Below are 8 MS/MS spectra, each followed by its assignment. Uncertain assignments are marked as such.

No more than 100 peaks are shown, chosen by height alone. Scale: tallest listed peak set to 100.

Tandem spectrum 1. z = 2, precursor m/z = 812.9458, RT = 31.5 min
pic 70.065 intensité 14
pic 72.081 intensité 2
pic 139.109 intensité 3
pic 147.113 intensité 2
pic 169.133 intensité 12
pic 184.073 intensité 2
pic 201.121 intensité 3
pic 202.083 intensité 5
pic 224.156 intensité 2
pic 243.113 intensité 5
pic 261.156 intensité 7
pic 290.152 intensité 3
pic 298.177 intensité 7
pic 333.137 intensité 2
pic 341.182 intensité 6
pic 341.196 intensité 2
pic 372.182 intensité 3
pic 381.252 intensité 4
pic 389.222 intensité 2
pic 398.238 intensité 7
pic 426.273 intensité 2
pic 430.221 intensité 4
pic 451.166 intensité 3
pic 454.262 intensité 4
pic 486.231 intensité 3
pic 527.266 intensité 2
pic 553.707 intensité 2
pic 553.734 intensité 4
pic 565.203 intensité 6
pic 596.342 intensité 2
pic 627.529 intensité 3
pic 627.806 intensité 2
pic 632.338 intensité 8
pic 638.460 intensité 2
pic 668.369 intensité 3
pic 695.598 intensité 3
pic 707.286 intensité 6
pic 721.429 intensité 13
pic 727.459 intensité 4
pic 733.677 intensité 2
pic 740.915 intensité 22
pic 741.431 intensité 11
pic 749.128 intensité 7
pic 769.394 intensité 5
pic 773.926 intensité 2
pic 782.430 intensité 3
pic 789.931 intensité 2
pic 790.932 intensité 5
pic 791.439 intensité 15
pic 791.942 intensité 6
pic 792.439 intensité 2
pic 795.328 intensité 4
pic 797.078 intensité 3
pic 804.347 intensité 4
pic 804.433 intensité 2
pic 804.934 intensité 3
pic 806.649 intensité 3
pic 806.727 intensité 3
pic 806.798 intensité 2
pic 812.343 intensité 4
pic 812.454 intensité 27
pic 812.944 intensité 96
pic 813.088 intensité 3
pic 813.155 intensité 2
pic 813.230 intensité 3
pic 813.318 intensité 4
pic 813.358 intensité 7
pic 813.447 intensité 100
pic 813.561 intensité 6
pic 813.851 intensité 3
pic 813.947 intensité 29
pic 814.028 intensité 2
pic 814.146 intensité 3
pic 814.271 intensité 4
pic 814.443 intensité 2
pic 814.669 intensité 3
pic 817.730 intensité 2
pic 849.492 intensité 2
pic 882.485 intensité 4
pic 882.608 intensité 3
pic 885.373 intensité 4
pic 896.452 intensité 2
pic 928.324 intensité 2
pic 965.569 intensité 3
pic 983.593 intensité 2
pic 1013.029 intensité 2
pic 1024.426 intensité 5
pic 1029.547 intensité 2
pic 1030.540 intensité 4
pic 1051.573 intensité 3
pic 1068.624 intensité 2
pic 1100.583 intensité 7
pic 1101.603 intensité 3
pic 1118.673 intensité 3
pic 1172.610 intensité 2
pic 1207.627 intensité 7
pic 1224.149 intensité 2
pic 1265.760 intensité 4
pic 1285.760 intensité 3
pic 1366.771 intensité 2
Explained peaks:
147.113: y1 +K
261.156: y2 +N
632.338: y6
769.394: y7 +H
882.485: y8 +L
1029.547: y9 +F
1100.583: y10 +A
740.915: y14^2
341.182: b3 +[+43.0058]-TPV
454.262: b4 +L
596.342: b6 +AA
1366.771: y13-17
426.273: a4
804.433: parent-17^2
812.944: parent^2
381.252: internal PVLA
70.065: Imm-P
72.081: Imm-V
804.934: parent-17^2 13C
Putative peptide: [+43.0058]-TPVLAAFLHGISNNK (good, 90%)
PTMs: carbamylation on the N-terminus
Molecular formula: C73H117N21O21
Mass error: +2.3 ppm

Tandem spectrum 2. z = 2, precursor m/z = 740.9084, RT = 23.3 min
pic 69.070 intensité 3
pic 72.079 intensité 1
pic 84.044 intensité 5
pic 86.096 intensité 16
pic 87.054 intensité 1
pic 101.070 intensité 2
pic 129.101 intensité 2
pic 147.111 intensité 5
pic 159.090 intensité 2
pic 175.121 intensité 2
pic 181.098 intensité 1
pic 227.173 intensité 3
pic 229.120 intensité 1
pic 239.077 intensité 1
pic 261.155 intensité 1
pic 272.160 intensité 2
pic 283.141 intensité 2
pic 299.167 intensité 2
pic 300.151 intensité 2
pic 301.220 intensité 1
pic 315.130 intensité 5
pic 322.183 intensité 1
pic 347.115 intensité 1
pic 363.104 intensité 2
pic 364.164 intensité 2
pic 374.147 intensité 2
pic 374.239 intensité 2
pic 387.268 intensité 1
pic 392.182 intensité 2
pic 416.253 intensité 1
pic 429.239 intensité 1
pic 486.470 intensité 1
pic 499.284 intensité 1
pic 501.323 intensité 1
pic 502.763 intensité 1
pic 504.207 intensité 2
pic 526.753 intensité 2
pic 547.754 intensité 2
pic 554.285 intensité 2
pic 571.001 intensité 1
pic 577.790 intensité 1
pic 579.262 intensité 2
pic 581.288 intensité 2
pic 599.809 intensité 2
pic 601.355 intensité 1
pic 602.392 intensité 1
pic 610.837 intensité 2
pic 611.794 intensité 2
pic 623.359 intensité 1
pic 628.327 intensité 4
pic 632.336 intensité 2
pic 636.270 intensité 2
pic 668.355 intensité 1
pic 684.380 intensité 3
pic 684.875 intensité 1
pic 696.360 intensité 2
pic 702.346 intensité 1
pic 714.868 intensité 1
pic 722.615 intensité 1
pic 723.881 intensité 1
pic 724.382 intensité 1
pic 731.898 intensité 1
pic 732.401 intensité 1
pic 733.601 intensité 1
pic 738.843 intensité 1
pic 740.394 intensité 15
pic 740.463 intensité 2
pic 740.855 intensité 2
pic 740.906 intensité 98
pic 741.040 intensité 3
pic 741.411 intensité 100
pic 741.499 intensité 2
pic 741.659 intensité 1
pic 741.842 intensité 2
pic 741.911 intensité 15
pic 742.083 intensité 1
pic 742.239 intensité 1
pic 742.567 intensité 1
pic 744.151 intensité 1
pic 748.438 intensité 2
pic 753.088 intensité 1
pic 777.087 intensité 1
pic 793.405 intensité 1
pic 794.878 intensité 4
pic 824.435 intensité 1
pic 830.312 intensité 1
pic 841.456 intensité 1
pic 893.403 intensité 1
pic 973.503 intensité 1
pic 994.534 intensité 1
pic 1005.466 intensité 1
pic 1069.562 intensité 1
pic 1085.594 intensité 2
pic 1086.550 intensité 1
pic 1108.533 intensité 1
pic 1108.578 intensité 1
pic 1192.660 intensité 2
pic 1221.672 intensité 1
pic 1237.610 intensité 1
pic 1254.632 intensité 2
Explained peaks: no ion series assigned
Putative peptide: unassigned

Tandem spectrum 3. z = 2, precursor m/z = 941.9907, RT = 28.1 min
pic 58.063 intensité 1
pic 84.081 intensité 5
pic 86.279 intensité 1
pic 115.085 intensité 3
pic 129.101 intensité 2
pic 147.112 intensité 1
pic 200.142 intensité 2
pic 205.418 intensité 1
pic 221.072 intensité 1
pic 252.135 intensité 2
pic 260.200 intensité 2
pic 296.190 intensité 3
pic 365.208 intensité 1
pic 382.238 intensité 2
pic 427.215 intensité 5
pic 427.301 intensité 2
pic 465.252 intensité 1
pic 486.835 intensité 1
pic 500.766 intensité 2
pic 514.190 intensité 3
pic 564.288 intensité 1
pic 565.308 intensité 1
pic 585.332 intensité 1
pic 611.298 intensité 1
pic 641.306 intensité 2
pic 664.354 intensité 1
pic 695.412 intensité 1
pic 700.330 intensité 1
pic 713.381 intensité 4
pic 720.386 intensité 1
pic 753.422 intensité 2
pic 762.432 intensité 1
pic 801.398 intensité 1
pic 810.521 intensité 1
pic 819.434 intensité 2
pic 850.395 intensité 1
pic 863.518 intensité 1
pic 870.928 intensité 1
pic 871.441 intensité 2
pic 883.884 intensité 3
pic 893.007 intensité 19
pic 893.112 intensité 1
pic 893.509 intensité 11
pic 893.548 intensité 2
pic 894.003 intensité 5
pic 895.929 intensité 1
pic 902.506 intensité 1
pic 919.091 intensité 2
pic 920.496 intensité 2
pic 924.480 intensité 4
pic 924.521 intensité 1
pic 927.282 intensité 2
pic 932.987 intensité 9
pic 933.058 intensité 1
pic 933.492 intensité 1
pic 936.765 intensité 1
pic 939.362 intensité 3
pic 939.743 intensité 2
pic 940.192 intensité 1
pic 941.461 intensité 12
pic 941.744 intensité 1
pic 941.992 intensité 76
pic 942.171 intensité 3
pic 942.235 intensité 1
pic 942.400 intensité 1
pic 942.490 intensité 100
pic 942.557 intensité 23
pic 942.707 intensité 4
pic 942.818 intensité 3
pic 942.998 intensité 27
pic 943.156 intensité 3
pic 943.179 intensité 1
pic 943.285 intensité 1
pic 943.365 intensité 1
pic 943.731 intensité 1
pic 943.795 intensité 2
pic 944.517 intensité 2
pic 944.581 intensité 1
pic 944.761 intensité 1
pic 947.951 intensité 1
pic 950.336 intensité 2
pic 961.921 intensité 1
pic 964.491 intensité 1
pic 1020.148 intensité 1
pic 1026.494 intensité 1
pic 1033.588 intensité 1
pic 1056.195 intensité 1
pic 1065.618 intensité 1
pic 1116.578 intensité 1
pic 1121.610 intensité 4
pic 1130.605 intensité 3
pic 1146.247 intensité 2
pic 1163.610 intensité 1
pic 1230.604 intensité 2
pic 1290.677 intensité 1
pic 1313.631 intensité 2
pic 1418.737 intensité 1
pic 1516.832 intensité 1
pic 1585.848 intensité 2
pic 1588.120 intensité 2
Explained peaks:
720.386: y7
819.434: y8 +V
920.496: y9 +T
1033.588: y10 +L
1290.677: y12 +QE
1516.832: y14 +LL
200.142: b2 +KA
850.395: b7
1163.610: b10 +LTV
1585.848: y15-98
382.238: b4-98
1065.618: b10-98
893.007: parent-98^2
932.987: parent-18^2
941.992: parent^2
84.081: Imm-K-17
893.509: parent-98^2 13C
894.003: parent-98^2 13C2
933.492: parent-18^2 13C
Putative peptide: KAS[+79.9663]LLQELTVGINGFGR (good, 85%)
PTMs: phosphorylation on S3
Molecular formula: C80H136N23O27P
Mass error: -2.4 ppm

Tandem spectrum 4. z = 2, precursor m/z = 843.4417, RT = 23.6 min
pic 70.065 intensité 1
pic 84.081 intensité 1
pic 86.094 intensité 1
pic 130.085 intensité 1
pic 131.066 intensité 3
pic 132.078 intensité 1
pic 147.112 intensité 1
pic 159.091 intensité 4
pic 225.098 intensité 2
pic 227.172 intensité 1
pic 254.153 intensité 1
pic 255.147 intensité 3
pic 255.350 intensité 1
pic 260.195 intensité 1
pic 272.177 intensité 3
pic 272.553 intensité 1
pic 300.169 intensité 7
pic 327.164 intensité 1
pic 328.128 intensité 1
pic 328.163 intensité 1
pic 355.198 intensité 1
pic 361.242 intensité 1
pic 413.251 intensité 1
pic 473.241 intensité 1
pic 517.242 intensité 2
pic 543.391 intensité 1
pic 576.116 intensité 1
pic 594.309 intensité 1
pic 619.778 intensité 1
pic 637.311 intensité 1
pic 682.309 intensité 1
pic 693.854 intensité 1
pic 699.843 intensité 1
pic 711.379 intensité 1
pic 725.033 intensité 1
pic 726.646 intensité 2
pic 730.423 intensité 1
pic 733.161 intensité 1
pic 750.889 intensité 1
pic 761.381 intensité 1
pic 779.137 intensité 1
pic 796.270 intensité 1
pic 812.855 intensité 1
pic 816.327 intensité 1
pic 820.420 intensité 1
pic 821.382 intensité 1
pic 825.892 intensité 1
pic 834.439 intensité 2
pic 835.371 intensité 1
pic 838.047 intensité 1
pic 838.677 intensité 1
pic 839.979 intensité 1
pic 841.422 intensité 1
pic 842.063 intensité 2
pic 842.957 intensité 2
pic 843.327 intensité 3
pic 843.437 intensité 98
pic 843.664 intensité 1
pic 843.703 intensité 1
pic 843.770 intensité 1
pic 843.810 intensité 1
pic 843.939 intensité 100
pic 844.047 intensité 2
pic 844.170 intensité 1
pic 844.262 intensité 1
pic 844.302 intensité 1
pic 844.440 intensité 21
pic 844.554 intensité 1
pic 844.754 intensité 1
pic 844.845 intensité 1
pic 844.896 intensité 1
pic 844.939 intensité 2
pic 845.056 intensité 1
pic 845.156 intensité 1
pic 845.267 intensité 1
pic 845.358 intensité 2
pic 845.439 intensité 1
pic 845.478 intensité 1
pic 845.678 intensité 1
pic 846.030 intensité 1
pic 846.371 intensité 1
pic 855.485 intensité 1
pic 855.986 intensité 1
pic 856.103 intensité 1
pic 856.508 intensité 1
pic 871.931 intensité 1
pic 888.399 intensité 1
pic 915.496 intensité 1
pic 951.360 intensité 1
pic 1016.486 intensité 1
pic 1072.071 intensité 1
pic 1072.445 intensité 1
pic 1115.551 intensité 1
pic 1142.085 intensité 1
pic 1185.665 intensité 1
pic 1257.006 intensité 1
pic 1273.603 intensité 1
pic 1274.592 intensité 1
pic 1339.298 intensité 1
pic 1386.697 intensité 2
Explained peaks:
147.112: y1 +K
260.195: y2 +L
361.242: y3 +T
1016.486: y10
1115.551: y11 +V
1273.603: y13 +SA
637.311: y13^2
1386.697: y14 +L
693.854: y14^2
300.169: b2 +WL
413.251: b3 +L
915.496: b9
130.085: y1-17
272.177: a2
843.437: parent^2
84.081: Imm-K-17
86.094: Imm-L/I
159.091: Imm-W
Putative peptide: WLLSAVSASGTTETLK + a sodium ion in place of a proton (+21.982 Da) (site open) (good, 90%)

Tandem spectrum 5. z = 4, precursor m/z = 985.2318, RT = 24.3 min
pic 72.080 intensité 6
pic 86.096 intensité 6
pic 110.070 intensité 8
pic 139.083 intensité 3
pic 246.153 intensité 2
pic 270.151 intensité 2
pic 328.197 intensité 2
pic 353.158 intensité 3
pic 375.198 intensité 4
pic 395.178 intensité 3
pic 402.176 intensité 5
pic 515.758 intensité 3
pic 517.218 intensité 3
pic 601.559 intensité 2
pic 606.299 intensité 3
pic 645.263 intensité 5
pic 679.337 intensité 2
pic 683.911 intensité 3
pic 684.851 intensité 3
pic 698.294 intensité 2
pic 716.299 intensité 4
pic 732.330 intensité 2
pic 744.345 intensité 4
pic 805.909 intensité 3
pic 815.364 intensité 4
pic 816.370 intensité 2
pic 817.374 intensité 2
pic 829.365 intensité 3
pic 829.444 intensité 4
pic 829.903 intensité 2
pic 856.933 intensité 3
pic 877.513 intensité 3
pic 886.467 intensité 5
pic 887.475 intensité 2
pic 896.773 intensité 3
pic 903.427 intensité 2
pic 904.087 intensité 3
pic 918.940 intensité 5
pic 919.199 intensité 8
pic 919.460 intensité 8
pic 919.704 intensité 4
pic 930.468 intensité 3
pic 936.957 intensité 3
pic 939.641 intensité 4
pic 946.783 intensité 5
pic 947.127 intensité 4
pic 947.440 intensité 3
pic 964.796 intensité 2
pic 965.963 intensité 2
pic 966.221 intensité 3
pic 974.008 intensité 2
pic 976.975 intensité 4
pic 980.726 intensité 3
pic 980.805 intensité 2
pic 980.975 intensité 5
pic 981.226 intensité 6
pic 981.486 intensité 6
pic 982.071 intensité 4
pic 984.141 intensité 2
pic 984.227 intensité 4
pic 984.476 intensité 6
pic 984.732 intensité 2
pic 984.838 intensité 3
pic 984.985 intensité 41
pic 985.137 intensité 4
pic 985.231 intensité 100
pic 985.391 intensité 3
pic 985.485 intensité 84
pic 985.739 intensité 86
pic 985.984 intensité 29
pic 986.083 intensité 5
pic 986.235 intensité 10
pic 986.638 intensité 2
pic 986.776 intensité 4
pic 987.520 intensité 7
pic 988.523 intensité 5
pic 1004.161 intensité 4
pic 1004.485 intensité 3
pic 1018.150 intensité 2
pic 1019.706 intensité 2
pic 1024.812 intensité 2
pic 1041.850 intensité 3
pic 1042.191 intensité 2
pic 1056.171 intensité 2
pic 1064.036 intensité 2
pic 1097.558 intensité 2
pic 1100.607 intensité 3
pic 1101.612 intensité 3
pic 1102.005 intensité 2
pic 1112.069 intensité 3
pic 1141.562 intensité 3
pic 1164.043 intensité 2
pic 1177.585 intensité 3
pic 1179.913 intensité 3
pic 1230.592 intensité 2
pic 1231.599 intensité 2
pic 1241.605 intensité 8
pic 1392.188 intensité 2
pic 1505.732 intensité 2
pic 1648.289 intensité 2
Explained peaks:
246.153: y2 +AR
375.198: y3 +E
829.444: y8
886.467: y9 +G
987.520: y10 +T
1100.607: y11 +I
805.909: y15^2
1112.069: y20^2
402.176: b3 +YTH
645.263: b5 +NE
716.299: b6 +A
815.364: b7 +V
1164.043: b20^2
903.427: b23^3 +PFH
698.294: b6-18
606.299: b11-17^2
980.726: parent-17^4
984.985: parent^4
353.158: internal THN
72.080: Imm-V
86.096: Imm-L/I
110.070: Imm-H
816.370: b7 13C
817.374: b7 13C2
887.475: y9 13C
980.975: parent-17^4 13C
981.226: parent-17^4 13C2
981.486: parent-17^4 13C3
985.231: parent^4 13C
985.485: parent^4 13C2
985.739: parent^4 13C3
988.523: y10 13C
1101.612: y11 13C
Putative peptide: YTHNEAVITQAEVEEVHQFTPFHEITGGNAIVEAR picked at isotope +1 (tentative, 55%); YTHNEAVITQAEVEEVHQ[+0.9840]FTPFHEITGGNAIVEAR (speculative, 5%)
Either deamidation, or the instrument picked a heavier isotope.

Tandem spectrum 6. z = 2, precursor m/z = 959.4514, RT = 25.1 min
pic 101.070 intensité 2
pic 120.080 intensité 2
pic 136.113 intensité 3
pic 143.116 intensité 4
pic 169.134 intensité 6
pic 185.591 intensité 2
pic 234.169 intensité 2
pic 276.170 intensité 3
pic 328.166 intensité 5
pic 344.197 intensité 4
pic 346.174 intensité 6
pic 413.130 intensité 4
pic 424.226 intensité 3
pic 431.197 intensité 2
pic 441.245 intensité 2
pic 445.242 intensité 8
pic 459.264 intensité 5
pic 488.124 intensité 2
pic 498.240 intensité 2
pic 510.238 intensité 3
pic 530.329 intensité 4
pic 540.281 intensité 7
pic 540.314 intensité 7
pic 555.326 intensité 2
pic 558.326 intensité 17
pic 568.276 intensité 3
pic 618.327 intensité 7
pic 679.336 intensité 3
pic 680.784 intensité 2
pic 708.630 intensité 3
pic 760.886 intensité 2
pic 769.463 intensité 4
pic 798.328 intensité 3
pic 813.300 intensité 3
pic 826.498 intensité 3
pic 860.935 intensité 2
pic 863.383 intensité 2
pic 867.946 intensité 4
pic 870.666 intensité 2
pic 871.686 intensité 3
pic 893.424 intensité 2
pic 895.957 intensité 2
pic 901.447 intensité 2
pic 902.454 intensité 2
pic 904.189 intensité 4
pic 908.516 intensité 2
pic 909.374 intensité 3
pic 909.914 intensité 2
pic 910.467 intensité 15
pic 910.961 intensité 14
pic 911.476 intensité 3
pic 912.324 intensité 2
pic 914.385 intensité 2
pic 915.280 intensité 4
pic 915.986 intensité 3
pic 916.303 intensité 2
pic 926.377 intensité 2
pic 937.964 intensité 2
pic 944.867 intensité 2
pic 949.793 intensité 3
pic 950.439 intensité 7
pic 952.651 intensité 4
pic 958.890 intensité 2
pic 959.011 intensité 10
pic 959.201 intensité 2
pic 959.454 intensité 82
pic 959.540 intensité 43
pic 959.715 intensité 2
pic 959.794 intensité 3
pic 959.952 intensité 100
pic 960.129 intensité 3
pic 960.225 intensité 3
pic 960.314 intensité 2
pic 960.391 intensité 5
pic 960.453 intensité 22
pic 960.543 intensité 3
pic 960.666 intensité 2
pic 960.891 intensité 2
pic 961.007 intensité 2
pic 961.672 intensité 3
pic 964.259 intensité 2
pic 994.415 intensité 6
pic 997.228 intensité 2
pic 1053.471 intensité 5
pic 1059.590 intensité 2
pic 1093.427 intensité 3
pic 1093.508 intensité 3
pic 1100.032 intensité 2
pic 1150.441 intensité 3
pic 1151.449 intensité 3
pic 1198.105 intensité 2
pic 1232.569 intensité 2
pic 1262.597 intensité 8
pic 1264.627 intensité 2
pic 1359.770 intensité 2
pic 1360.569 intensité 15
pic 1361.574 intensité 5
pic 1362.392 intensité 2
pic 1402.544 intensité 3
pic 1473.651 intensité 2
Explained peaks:
276.170: y2 +TR
568.276: y4 +YE
1093.427: y9
1150.441: y10 +G
1360.569: y12 +PL
680.784: y12^2
1473.651: y13 +L
909.914: y16^2 +PFT
344.197: b3 +VPF
445.242: b4 +T
558.326: b5 +L
1262.597: y12-98
860.935: y16-98^2
540.314: b5-18
169.134: a2
530.329: a5
910.467: parent-98^2
950.439: parent-18^2
959.454: parent^2
328.166: internal PFT-18
346.174: internal PFT
120.080: Imm-F
910.961: parent-98^2 13C
1151.449: y10 13C
1361.574: y12 13C
Putative peptide: VPFTLPLGPSSSS[+79.9663]YETR (tentative, 45%); VPFTLPLGPSS[+79.9663]SSYETR (speculative, 25%); VPFTLPLGPSSS[+79.9663]SYETR (speculative, 20%); VPFTLPLGPS[+79.9663]SSSYETR (speculative, 5%)
The site of the modification is ambiguous.

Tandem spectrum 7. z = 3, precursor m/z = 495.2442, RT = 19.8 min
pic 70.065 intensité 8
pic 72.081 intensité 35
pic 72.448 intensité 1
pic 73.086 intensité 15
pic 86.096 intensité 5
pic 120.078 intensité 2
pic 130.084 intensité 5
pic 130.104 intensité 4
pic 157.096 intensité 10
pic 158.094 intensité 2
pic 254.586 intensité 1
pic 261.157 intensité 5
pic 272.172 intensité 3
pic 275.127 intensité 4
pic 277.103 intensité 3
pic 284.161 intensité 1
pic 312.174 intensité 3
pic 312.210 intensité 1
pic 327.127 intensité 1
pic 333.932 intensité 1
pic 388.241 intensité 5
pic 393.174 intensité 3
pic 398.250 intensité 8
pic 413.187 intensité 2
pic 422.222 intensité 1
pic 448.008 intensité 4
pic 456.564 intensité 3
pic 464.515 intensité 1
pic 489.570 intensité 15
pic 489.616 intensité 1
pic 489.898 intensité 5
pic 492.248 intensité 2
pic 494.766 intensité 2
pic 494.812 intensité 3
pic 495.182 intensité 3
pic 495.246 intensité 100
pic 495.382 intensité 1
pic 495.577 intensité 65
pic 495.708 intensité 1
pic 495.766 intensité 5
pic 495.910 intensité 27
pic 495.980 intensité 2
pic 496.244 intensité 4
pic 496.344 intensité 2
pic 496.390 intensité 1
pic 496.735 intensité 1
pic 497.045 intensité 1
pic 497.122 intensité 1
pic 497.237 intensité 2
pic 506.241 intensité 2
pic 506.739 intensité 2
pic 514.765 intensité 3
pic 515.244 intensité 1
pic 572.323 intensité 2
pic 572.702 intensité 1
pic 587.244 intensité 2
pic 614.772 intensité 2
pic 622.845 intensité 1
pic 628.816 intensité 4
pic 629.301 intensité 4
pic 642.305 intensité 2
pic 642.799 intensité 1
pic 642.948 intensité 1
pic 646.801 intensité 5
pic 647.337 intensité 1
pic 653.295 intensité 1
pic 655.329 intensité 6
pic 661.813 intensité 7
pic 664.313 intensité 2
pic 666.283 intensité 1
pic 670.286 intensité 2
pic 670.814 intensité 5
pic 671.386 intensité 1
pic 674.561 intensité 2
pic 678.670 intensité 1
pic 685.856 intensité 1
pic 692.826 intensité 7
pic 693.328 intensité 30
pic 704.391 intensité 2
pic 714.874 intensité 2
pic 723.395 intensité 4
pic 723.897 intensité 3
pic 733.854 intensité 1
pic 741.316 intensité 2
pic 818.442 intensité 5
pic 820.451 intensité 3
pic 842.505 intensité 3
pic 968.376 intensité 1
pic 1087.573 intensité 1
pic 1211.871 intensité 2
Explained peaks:
272.172: y2 +PR
572.323: y5 +VNS
671.386: y6 +V
818.442: y7 +F
664.313: y12^2
692.826: y13^2 +G
157.096: b2 +VG
666.283: b7
158.094: y1-17
489.570: parent-17^3
495.246: parent^3
70.065: Imm-P
72.081: Imm-V
86.096: Imm-L/I
120.078: Imm-F
495.577: parent^3 13C
495.910: parent^3 13C2
496.244: parent^3 13C3
Putative peptide: VGATGEIFVVNSPR plus a calcium ion in place of two protons (+37.947 Da), site not determined (speculative, 30%)

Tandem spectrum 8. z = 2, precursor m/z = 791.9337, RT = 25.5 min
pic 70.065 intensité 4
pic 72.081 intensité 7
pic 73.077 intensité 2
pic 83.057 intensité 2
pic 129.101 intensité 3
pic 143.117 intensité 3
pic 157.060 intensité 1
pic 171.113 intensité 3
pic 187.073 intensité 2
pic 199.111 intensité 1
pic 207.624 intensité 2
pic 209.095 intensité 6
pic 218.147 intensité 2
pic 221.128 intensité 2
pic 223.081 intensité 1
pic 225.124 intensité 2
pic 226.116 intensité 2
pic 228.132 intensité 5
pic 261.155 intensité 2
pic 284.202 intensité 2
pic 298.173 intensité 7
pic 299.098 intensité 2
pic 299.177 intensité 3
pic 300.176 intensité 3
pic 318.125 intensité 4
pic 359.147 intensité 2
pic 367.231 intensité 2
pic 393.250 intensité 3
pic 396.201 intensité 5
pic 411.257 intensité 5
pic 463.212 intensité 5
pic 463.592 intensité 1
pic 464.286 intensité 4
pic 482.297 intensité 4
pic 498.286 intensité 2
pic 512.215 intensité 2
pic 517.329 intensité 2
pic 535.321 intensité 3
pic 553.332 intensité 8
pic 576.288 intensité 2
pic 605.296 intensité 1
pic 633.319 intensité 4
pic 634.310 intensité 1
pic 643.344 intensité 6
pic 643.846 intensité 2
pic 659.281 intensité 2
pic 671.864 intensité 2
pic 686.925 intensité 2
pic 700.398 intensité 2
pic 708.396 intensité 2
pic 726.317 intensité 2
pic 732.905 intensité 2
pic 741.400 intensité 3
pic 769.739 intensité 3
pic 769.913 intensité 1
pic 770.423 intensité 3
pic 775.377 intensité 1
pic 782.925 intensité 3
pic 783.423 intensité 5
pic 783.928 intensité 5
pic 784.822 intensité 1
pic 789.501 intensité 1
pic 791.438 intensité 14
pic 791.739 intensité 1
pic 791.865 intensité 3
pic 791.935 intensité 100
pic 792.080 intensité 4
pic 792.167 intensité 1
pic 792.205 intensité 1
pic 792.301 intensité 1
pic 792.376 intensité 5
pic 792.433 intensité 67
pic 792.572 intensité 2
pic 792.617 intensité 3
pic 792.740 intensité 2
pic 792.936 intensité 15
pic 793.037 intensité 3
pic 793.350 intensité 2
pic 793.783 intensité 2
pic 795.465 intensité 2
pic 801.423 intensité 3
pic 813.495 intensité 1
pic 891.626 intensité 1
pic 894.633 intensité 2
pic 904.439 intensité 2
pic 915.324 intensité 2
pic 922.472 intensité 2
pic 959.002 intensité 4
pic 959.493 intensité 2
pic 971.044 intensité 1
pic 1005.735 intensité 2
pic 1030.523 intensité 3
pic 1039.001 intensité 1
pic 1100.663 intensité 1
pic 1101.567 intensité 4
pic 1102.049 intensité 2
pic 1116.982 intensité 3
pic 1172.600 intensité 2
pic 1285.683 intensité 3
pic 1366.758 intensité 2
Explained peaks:
463.212: y4
576.288: y5 +I
633.319: y6 +G
1030.523: y9 +FLH
1101.567: y10 +A
1172.600: y11 +A
1285.683: y12 +L
643.344: y12^2
741.400: y14^2 +PV
199.111: b2 +TP
298.173: b3 +V
411.257: b4 +L
482.297: b5 +A
553.332: b6 +A
700.398: b7 +F
813.495: b8 +L
129.101: y1-18
1366.758: y13-18
732.905: y14-17^2
393.250: b4-18
464.286: b5-18
535.321: b6-18
795.465: b8-18
171.113: a2
782.925: parent-18^2
783.423: parent-17^2
70.065: Imm-P
72.081: Imm-V
299.177: b3 13C
643.846: y12^2 13C
783.928: parent-17^2 13C
Putative peptide: TPVLAAFLHGISNN[+0.9840]K (tentative, 45%); TPVLAAFLHGISN[+0.9840]NK (tentative, 45%)
The site of the modification is ambiguous.

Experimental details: Digest: trypsin. The technique used to fragment the peptides was CID.